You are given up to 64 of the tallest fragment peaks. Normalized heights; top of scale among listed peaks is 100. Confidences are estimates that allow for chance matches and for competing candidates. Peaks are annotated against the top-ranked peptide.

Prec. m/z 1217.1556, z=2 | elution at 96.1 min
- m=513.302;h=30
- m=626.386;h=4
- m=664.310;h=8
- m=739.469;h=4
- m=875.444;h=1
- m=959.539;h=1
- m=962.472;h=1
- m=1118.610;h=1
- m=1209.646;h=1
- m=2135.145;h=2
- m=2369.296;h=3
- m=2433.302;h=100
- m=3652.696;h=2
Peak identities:
| m/z | ion |
|---|---|
| 513.302 | y5 |
| 626.386 | y6 |
| 664.310 | b6 |
| 739.469 | y7 |
| 2135.145 | y20 |
| 2433.302 | p |
Sequence: AQVAM[Oxidation]FPLSGESSLFILLPPTAK (60%)

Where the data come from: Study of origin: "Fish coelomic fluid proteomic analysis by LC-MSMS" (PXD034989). Peptides were generated by digestion with trypsin. Instrument of acquisition: timsTOF Pro.